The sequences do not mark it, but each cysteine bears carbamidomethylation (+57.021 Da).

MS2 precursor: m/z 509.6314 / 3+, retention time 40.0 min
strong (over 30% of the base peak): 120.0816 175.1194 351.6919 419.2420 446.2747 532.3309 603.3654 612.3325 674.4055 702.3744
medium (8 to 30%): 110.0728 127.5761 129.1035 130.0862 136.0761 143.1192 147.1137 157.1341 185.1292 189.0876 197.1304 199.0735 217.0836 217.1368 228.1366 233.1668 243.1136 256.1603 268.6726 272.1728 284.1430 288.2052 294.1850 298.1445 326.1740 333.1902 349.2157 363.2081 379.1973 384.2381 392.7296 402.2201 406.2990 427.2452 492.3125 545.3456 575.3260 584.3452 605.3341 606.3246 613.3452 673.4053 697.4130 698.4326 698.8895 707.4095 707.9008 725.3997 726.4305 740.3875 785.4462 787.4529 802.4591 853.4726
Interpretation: INRPMLQAALMLR
Confidence: 0.99
Modified residues: none; Calculated mass: 1525.8585 Da; Precursor error: +9.1 ppm; Bond coverage: 10 of 12; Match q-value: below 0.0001; Source protein: Bifunctional epoxide hydrolase 2 (EPHX2, P34913); Location: 101-113; Species: Homo sapiens; Neutral mass: 1525.872 Da; Order taken from the database: I1-N2, P4-M5
Fragment assignments:
  175.1194 y(1)
  228.1366 b(2)
  288.2052 y(2)
  363.2081 b(6)(2+)
  384.2381 b(3)
  402.2201 y(3)-NH3
  419.2420 y(3)
  427.2452 b(7)(2+)
  532.3309 y(4)
  603.3654 y(5)
  612.3325 b(5)
  674.4055 y(6)
  698.8895 y(12)-NH3(2+)
  707.4095 b(6)-H2O
  785.4462 y(7)-NH3
  802.4591 y(7)
  853.4726 b(7)

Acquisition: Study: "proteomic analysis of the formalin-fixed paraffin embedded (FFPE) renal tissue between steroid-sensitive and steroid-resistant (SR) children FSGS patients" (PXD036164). Sample: Homo sapiens. Experimental condition: material: kidney biopsy, formalin-fixed paraffin-embedded; clinical group: focal segmental glomerulosclerosis (children). Cleavage enzyme: trypsin. Setup: Q Exactive HF, HCD.